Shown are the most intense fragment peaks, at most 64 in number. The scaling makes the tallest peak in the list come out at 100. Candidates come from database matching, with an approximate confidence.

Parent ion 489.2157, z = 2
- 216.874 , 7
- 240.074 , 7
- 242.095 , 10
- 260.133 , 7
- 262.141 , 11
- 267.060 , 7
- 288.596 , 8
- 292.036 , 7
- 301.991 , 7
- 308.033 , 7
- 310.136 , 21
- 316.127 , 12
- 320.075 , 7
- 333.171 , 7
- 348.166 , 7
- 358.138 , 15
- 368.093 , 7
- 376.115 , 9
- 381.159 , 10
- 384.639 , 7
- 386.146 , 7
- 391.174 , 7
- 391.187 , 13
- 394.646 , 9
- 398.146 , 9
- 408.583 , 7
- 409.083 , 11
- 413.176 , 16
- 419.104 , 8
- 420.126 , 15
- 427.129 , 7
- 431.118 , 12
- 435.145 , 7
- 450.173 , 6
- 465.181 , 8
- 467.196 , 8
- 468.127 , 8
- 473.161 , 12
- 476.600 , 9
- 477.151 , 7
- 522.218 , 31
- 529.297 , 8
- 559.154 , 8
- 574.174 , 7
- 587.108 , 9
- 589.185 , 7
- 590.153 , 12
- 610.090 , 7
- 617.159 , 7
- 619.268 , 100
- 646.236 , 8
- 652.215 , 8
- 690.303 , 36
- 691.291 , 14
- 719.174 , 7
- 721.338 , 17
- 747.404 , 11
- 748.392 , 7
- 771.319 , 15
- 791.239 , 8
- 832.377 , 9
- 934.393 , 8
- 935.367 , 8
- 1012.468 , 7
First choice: SPPSSMEDK, very weak, 30%
Marked peaks: 262.141: y2, 391.187: y3, 522.218: y4

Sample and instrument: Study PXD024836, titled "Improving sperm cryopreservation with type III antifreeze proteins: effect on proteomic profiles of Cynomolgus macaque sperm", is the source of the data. Experimental condition: organism: Macaca fascicularis; material: sperm. Proteins were subjected to digestion with trypsin. Acquisition was done on timsTOF Pro.